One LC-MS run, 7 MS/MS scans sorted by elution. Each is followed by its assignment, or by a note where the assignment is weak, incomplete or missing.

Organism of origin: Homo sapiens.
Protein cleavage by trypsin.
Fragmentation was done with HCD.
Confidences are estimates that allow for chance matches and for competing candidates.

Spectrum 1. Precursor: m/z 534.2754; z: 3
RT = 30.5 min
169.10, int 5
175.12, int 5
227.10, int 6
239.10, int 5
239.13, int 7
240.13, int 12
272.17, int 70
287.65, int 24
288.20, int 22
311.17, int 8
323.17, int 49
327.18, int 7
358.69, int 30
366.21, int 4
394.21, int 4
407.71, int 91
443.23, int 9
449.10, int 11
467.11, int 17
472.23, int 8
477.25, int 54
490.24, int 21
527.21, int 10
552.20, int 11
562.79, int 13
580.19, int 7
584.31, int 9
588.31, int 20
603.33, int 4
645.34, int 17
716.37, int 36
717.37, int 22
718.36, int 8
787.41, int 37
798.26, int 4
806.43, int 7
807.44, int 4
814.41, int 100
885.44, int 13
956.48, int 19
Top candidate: PGPPQPAAAPEGQDLR
Estimated probability: 99%
Alternatives: none close
Assigned peaks:
175.12 y_1+
288.20 y_2+
588.31 y_5+
814.41 y_7+
407.71 y_7++
885.44 y_8+
443.23 y_8++
956.48 y_9+
562.79 y_11++
477.25 b_5+
645.34 b_7+
716.37 b_8+
787.41 b_9+
169.10 internal PA
227.10 internal PE
240.13 internal PAA
311.17 internal PAAA
323.17 internal PPQ
394.21 internal PQPA
527.21 internal PEGQD

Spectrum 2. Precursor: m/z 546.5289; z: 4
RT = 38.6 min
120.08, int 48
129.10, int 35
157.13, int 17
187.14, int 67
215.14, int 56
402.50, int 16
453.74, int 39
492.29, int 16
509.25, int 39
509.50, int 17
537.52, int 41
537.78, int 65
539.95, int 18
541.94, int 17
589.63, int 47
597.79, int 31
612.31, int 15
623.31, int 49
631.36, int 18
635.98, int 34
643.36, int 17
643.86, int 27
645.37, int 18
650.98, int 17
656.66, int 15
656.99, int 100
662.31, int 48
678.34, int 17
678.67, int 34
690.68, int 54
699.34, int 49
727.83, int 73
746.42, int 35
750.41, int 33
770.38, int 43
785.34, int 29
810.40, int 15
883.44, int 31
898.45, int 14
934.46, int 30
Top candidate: ITTTFGEHLNAVQASAEHQK isolated at M+1
Estimated probability: 90%
Alternatives: none close
Assigned peaks:
612.31 y_5+
699.34 y_6+
770.38 y_7+
898.45 y_8+
883.44 y_16++
656.66 y_18+++
215.14 b_2+
129.10 y_1-H2O+
187.14 a_2+
120.08 immonium F
656.99 y_18+++ M+1

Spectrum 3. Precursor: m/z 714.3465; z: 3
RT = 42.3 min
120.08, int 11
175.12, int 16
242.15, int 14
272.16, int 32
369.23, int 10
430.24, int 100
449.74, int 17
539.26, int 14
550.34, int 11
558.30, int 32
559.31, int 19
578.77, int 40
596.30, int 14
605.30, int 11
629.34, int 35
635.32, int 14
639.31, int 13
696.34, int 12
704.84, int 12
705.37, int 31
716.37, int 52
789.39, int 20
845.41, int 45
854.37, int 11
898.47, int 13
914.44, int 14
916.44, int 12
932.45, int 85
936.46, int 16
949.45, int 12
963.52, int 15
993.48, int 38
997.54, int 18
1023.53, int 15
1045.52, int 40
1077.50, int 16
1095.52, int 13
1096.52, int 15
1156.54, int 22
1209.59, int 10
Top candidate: FTQNSFELQISESAQPGTR isolated at M+1
Estimated probability: 75%
Alternatives: FTQNSFELQ[+0.9840]ISESAQPGTR 15%
Assigned peaks, assuming the first:
175.12 y_1+
430.24 y_4+
558.30 y_5+
629.34 y_6+
716.37 y_7+
845.41 y_8+
932.45 y_9+
854.37 b_7+
1095.52 b_9+
914.44 y_9-H2O+
949.45 b_8-H2O+
1077.50 b_9-H2O+
242.15 internal LQ
120.08 immonium F
1096.52 b_9+ M+1

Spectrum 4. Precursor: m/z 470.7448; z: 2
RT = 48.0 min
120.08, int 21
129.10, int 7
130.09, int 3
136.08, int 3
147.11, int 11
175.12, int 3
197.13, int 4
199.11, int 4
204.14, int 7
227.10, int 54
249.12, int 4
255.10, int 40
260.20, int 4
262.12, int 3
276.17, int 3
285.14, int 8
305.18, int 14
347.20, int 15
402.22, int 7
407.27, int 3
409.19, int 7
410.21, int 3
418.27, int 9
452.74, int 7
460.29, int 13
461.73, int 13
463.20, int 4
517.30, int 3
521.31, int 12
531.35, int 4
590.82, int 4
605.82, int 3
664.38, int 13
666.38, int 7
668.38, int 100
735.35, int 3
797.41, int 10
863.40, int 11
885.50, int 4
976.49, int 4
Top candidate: [+42.0106]-TEFNFLK
Estimated probability: 99%
Alternatives: none close
Assigned peaks:
147.11 y_1+
260.20 y_2+
407.27 y_3+
521.31 y_4+
668.38 y_5+
797.41 y_6+
129.10 y_1-H2O+
130.09 y_1-NH3+
255.10 b_2-H2O+
461.73 parent-H2O++
262.12 internal FN
409.19 internal FNF
120.08 immonium F

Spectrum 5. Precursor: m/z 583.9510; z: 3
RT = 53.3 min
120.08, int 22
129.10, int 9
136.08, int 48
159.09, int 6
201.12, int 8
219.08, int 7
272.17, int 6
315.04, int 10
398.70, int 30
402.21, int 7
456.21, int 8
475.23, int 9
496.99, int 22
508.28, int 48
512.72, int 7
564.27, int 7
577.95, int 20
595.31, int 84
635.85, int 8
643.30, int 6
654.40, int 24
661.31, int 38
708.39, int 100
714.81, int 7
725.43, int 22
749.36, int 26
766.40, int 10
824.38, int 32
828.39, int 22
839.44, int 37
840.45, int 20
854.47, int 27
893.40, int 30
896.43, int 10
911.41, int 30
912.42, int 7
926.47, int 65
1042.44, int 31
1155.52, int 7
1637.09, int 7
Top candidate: KMQSWYSMLSPTYK
Estimated probability: 99%
Alternatives: none close
Assigned peaks:
508.28 y_4+
595.31 y_5+
708.39 y_6+
839.44 y_7+
926.47 y_8+
475.23 b_4+
661.31 b_5+
824.38 b_6+
911.41 b_7+
456.21 b_7++
1042.44 b_8+
129.10 y_1-H2O+
643.30 b_5-H2O+
893.40 b_7-H2O+
577.95 parent-H2O+++
201.12 internal LS
219.08 internal SM
136.08 immonium Y
159.09 immonium W

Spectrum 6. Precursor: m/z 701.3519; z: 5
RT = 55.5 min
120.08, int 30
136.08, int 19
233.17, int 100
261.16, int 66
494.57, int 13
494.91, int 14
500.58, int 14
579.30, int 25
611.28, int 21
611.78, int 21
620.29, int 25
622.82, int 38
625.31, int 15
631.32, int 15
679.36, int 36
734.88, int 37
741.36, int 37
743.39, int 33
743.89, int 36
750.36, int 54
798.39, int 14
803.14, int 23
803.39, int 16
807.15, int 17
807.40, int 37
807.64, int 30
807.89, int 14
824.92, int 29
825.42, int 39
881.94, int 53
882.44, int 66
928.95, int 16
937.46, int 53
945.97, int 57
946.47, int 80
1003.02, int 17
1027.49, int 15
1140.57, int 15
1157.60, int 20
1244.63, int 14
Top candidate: FILGSAHDADIGSNTLQNYQLSPSDHFSLINK
Estimated probability: 90%
Alternatives: none close
Assigned peaks:
1157.60 y_10+
579.30 y_10++
1244.63 y_11+
622.82 y_11++
679.36 y_12++
743.39 y_13++
824.92 y_14++
881.94 y_15++
945.97 y_16++
261.16 b_2+
1027.49 b_10+
1140.57 b_11+
750.36 b_15++
734.88 y_13-NH3++
937.46 y_16-NH3++
741.36 b_15-H2O++
798.39 b_16-NH3++
233.17 a_2+
120.08 immonium F
136.08 immonium Y
743.89 y_13++ M+1
825.42 y_14++ M+1
882.44 y_15++ M+1
946.47 y_16++ M+1

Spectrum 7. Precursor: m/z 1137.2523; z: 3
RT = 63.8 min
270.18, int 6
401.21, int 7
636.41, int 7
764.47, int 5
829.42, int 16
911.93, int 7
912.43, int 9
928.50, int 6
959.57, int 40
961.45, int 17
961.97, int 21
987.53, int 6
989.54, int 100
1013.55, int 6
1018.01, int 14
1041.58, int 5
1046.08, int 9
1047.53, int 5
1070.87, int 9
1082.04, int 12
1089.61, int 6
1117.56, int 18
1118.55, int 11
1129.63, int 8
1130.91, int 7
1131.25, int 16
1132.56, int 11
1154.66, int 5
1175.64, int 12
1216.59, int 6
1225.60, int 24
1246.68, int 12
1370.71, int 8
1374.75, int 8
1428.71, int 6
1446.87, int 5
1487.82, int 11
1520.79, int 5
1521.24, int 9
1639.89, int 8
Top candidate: VVAVDADSGHNAWLSYHVLQASEPGLFSLGLR isolated at M+1
Estimated probability: 90%
Alternatives: none close
Assigned peaks:
959.57 y_9+
1175.64 y_11+
1246.68 y_12+
1374.75 y_13+
1487.82 y_14+
987.53 y_18++
1070.87 y_30+++
270.18 b_3+
911.93 b_17++
1018.01 b_19++
1082.04 b_20++
1117.56 b_21++
1225.60 b_23++
1216.59 b_23-H2O++
1130.91 parent-H2O+++
1131.25 parent-NH3+++
912.43 b_17++ M+1